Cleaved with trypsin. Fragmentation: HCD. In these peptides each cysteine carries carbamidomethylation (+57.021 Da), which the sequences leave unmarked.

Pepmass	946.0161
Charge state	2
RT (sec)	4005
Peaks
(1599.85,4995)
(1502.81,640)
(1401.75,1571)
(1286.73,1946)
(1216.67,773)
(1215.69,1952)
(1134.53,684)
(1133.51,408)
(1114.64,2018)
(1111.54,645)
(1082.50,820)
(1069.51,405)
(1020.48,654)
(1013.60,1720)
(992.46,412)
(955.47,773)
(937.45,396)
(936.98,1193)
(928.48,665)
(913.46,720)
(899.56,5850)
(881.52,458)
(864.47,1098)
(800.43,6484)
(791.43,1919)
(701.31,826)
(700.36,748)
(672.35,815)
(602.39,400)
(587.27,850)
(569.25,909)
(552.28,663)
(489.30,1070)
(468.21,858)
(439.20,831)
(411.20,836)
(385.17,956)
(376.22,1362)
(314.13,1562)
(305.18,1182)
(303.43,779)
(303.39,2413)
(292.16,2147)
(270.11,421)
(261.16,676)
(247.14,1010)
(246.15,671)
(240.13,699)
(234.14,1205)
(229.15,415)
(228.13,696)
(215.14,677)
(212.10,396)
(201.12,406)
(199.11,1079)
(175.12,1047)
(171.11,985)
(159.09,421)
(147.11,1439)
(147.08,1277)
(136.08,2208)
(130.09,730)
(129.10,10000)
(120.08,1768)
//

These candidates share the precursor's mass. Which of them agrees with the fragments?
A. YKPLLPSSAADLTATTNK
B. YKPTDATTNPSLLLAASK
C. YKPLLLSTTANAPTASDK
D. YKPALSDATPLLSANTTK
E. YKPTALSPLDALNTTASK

It is B, YKPTDATTNPSLLLAASK.

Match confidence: secure
Assigned peaks:
| m/z | ion |
|---|---|
| 147.11 | y1 |
| 234.14 | y2 |
| 305.18 | y3 |
| 376.22 | y4 |
| 489.30 | y5 |
| 602.39 | y6 |
| 899.56 | y9 |
| 1013.60 | y10 |
| 1114.64 | y11 |
| 1215.69 | y12 |
| 1286.73 | y13 |
| 1401.75 | y14 |
| 1502.81 | y15 |
| 1599.85 | y16 |
| 800.43 | y16++ |
| 864.47 | y17++ |
| 292.16 | b2 |
| 992.46 | b9 |
| 129.10 | y1-H2O |
| 130.09 | y1-NH3 |
| 791.43 | y16-H2O++ |
| 171.11 | internal-PT-CO |
| 199.11 | internal-PT |
| 201.12 | internal-SL |
| 212.10 | internal-NP |
| 314.13 | internal-PTD |
| 385.17 | internal-PTDA |
| 587.27 | internal-PTDATT |
| 136.08 | imm(Y) |